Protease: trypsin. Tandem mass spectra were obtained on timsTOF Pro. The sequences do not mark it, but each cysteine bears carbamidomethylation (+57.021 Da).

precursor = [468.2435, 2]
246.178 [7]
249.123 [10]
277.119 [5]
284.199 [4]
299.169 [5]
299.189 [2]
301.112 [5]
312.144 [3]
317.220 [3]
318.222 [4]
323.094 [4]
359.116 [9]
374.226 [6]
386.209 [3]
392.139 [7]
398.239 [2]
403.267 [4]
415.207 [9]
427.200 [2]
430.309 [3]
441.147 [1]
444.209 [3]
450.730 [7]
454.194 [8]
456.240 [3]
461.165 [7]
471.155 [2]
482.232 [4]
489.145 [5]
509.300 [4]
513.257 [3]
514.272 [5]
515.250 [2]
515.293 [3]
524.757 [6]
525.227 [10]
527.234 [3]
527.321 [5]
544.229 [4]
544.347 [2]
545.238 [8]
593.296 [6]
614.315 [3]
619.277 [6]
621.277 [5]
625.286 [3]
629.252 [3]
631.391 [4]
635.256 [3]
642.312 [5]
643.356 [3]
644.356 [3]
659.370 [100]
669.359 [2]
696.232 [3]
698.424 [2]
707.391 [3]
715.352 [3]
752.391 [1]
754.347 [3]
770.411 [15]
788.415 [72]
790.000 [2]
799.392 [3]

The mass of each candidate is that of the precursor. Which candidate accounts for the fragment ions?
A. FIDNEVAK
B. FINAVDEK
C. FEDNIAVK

Select C (FEDNIAVK).

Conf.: 99%
Marked peaks: 659.370 (y6+), 788.415 (y7+), 770.411 (y7-H2O+), 249.123 (a2+), 392.139 (b3+), 246.178 (y2+), 619.277 (b5+), 299.169 (internal NIA), 527.321 (y5-NH3+), 277.119 (b2+), 284.199 (internal IAV), 430.309 (y4+), 317.220 (y3+), 398.239 (internal NIAV), 544.347 (y5+)